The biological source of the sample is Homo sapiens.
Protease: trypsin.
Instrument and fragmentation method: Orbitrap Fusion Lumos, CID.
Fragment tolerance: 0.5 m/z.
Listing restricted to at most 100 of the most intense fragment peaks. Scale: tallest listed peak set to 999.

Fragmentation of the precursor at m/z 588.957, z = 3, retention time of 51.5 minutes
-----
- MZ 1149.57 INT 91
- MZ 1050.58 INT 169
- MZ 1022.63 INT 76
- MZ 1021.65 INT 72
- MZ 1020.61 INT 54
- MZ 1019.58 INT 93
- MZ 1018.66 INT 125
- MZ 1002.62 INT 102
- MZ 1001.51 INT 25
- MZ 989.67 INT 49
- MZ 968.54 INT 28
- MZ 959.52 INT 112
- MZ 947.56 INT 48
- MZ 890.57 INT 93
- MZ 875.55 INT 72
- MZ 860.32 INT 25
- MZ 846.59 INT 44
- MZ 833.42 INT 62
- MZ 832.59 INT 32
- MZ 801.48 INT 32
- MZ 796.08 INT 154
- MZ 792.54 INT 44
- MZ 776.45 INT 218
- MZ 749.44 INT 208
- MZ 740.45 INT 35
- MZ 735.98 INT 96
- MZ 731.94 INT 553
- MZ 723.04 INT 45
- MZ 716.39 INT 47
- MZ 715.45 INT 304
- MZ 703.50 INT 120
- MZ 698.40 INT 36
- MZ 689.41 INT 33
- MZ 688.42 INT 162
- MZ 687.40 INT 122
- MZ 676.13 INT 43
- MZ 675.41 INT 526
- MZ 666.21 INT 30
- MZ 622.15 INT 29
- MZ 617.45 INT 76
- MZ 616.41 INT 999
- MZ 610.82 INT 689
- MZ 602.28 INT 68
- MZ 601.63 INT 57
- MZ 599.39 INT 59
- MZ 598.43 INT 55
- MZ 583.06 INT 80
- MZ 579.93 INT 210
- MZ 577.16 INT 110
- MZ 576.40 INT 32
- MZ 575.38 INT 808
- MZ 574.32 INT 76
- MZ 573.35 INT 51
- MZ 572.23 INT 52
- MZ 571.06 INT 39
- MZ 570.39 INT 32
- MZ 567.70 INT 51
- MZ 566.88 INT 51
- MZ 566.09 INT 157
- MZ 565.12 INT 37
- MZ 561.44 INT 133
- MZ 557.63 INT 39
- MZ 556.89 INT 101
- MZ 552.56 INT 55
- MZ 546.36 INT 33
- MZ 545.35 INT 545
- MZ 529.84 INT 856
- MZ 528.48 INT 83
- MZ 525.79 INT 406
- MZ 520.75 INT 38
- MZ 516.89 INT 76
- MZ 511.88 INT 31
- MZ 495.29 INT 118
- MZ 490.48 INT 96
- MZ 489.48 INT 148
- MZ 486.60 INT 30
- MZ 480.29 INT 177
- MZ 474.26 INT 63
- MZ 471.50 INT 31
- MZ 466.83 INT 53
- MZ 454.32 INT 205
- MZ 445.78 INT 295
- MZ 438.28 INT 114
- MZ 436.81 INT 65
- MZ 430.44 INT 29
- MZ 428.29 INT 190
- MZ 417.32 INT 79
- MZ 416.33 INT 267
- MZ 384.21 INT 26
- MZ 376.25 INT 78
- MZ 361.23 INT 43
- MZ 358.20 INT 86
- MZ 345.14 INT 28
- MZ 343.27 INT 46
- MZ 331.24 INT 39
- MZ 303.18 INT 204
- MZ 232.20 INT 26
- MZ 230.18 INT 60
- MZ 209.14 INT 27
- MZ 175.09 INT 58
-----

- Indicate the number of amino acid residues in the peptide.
  A total of 14 residues.

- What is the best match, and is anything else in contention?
  #1 [TMT6plex]-LSC[Carbamidomethyl]GEGGC[Carbamidomethyl]VAELQR 0.99

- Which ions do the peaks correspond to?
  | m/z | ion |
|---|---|
| 175.09 | y1 |
| 303.18 | y2 |
| 343.27 | b1 |
| 358.20 | y6^2 |
| 416.33 | y3 |
| 417.32 | y3 M+1 |
| 430.44 | b2 |
| 438.28 | y7^2 |
| 445.78 | b7^2 |
| 466.83 | y8^2 |
| 495.29 | y9^2 |
| 525.79 | b8^2 |
| 545.35 | y4 |
| 546.36 | y4 M+1 |
| 575.38 | b9^2 |
| 598.43 | y5-18 |
| 599.39 | y5-17 |
| 610.82 | b10^2 |
| 616.41 | y5 |
| 617.45 | y5 M+1 |
| 675.41 | b11^2 |
| 698.40 | y6-17 |
| 715.45 | y6 |
| 716.39 | y6 M+1 |
| 731.94 | b12^2 |
| 776.45 | b5 |
| 796.08 | b13^2 |
| 833.42 | b6 |
| 875.55 | y7 |
| 890.57 | b7 |
| 989.67 | y9 |
| 1050.58 | b8 |
| 1149.57 | b9 |

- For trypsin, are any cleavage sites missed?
  None.

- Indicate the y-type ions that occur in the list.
  y1, y2, y3, y4, y5, y6, y7, y8 and y9.

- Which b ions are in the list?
  b1, b2, b5, b6, b7, b8, b9, b10, b11, b12 and b13.

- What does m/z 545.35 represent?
  m/z 545.35 represents y4, namely the last 4 residues (ELQR), charge 1+.